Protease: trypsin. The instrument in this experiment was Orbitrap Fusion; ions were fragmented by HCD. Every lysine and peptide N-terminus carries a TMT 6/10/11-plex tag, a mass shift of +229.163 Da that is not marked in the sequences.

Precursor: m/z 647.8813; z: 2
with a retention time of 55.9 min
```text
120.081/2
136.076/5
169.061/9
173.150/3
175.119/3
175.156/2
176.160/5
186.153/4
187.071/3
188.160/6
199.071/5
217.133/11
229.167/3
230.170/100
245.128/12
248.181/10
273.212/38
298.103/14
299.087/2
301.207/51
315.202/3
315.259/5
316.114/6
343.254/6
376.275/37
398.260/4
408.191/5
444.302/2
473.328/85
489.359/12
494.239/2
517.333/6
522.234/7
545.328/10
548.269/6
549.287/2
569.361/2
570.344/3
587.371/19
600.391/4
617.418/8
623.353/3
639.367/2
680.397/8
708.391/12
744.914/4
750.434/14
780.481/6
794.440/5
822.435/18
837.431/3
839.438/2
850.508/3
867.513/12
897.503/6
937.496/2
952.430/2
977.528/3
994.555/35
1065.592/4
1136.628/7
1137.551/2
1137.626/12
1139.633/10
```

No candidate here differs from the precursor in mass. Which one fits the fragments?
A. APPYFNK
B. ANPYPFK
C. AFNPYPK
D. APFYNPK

Pick D, APFYNPK.

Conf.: 0.99
Peak annotations: imm F 120.08 | imm Y 136.08 | PF-28 internal 217.13 | tag ion 230.17 | PF internal 245.13 | a1 273.21 | b1 301.21 | y1 376.28 | b2 398.26 | PFY internal 408.19 | y2 473.33 | a3 517.33 | PFYN internal 522.23 | b3 545.33 | y3-18 569.36 | y3-17 570.34 | y3 587.37 | prec-17^2 639.37 | a4 680.40 | b4 708.39 | y4 750.43 | a5 794.44 | b5 822.44 | y5 897.50 | y6-17 977.53 | y6 994.56